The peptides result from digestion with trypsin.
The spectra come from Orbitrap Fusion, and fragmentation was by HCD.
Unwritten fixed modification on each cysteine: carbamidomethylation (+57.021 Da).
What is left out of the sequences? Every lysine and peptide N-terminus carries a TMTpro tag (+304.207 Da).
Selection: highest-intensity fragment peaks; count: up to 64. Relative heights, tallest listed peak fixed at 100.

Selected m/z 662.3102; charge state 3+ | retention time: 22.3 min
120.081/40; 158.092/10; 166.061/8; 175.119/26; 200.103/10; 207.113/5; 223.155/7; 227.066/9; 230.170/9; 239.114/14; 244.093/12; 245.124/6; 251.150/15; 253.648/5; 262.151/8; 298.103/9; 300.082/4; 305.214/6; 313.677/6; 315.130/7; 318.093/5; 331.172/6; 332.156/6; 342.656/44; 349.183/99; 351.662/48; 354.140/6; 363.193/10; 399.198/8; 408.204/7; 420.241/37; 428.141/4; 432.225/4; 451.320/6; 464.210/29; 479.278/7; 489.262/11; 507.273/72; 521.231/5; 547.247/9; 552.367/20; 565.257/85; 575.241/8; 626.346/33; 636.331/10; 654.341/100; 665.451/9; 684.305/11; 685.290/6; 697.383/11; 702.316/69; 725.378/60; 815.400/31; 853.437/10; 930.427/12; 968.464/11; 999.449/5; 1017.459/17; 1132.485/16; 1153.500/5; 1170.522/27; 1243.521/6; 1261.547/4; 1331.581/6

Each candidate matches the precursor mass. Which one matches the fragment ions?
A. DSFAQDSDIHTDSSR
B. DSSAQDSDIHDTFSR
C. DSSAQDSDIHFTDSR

A, peptide DSFAQDSDIHTDSSR. The matched b and y ions number 20 for A, 4 for B and 4 for C.

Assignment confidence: 0.99
Annotated peaks: imm. F (120.081), y1-NH3 (158.092), y1 (175.119), int(AQ) (200.103), int(IH-CO) (223.155), int(HT) (239.114), int(QD) (244.093), y2-NH3 (245.124), int(IH) (251.150), y2 (262.151), int(DSD-H2O) (300.082), whole tag (305.214), int(AQD) (315.130), int(DSD) (318.093), y3-H2O (331.172), y3-NH3 (332.156), y6-H2O(2+) (342.656), y3 (349.183), y6(2+) (351.662), int(HTD) (354.140), y7-H2O(2+) (399.198), y7(2+) (408.204), b1 (420.241), y4 (464.210), a2 (479.278), b2-H2O (489.262), b2 (507.273), y5-H2O (547.247), y5 (565.257), a3 (626.346), b3-H2O (636.331), b3 (654.341), y6-H2O (684.305), y6-NH3 (685.290), a4 (697.383), y6 (702.316), b4 (725.378), y7 (815.400), b5 (853.437), y8 (930.427), b6 (968.464), y9-H2O (999.449), y9 (1017.459), y10 (1132.485), b8-NH3 (1153.500), b8 (1170.522), y11-NH3 (1243.521), y12 (1331.581)